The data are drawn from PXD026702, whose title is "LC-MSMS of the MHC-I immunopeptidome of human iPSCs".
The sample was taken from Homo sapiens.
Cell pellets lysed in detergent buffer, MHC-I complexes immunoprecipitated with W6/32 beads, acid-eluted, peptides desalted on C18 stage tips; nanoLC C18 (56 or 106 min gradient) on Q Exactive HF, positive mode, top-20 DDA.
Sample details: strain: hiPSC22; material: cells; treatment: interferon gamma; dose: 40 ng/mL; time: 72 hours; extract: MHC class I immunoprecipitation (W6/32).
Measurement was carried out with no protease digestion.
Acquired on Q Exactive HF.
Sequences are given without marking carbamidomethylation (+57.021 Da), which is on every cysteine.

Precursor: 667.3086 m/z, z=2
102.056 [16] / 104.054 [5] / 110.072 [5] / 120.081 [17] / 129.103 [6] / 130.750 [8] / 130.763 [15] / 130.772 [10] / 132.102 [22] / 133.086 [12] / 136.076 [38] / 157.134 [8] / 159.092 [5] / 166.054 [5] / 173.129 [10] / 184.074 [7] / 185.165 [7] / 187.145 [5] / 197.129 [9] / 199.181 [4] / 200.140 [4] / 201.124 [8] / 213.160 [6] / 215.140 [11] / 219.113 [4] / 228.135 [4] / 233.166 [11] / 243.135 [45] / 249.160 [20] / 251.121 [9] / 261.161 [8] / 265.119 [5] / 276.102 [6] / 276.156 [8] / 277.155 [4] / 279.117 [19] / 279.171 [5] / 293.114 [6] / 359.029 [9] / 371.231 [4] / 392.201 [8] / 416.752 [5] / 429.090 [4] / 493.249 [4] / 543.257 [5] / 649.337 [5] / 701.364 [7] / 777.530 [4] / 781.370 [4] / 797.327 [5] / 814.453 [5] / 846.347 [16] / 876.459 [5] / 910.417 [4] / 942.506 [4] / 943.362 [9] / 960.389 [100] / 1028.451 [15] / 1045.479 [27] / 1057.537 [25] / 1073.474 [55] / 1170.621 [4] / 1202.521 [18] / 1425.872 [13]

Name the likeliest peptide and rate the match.
1. YEIHDGMNLEL (confidence 0.99)

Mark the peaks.
132.102 y1
293.114 b2
543.257 b4
846.347 b7
960.389 b8
1073.474 b9
1202.521 b10
243.135 y2-H2O
910.417 y8-H2O
943.362 b8-NH3
265.119 a2
1045.479 a9
200.140 int(NL-CO)
228.135 int(NL)
102.056 E immonium
104.054 M immonium
110.072 H immonium
136.076 Y immonium

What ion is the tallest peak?
Ion b8 is the peak at m/z 960.389: the first 8 residues (YEIHDGMN), charge 1+.

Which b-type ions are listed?
b2, b4, b7, b8, b9 and b10.

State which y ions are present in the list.
y1.

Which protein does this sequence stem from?
Ubiquitin-like protein 5 (UBL5, Q9BZL1), residues 60 to 70.